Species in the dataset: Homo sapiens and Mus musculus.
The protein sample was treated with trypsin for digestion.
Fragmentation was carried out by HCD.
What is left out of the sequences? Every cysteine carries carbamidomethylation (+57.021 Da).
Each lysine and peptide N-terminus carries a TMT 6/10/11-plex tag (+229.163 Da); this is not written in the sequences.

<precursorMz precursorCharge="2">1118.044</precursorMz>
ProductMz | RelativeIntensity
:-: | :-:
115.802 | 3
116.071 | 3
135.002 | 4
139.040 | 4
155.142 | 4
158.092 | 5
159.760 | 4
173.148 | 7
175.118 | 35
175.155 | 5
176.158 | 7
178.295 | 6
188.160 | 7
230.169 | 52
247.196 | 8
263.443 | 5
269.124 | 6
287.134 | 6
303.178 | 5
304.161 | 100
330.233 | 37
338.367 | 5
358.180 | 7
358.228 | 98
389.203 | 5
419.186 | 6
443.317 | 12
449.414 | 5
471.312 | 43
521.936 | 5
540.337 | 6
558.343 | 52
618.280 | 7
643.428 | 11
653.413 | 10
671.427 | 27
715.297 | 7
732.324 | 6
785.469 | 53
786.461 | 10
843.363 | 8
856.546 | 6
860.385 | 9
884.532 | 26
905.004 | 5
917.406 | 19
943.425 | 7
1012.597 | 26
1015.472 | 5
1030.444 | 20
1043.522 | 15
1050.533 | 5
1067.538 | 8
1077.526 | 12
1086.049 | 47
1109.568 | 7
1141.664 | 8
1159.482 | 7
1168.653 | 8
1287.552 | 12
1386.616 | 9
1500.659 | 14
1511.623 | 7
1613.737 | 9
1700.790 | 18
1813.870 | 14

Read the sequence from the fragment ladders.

The precursor is at m/z 1118.044, its charge is 2+, and its neutral mass is 2234.073 Da.

Here is the y series, read from the C-terminus and starting from water plus a proton (19.018):
y1 175.118: +156.100 = R
y2 304.161: +129.043 = E
y3 419.186: +115.025 = D
y5 618.280: +199.094 = a gap (could be A + Q, in either order)
y6 732.324: +114.044 = N
y7 860.385: +128.061 = Q
Subtract the last y ion from the whole peptide (MH+): 1374.70 = residues not identified by this step

b ladder, read from the N-terminal end, beginning with a proton (1.007):
b1 358.228: +357.221 = Q with the terminal +229.16
b2 471.312: +113.084 = L/I
b3 558.343: +87.031 = S
b4 671.427: +113.084 = L/I
b5 785.469: +114.042 = N
b6 884.532: +99.063 = V
b7 1012.597: +128.065 = Q

Between the cleavages of b 1012.597 and y 860.385, by the precursor mass: 363.11 = residues not identified by this step

These steps get as far as QLSLNVQ{363.11}QN{199.094}DER, leaving the gaps open. Any L could be I.

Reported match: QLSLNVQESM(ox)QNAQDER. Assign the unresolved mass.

ESM(ox) accounts for the 363.11 gap (calc. 363.110).
AQ accounts for the 199.094 gap (calc. 199.096).
The whole peptide comes to 2234.080 Da, against 2234.073 measured.

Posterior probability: 0.99
Fragment assignments: y1-17 = 158.092, y1 = 175.118, tag ion = 230.169, y2-17 = 287.134, y2 = 304.161, a1 = 330.233, b1 = 358.228, y3 = 419.186, a2 = 443.317, b2 = 471.312, b3-18 = 540.337, b3 = 558.343, y5 = 618.280, a4 = 643.428, b4-18 = 653.413, b4 = 671.427, y6-17 = 715.297, y6 = 732.324, b5 = 785.469, y7-17 = 843.363, a6 = 856.546, y7 = 860.385, b6 = 884.532, y8-64 = 943.425, b7 = 1012.597, parent-64^2 = 1086.049, y11-64 = 1287.552, y12-64 = 1386.616, y13-64 = 1500.659, y14-64 = 1613.737, y16-64 = 1813.870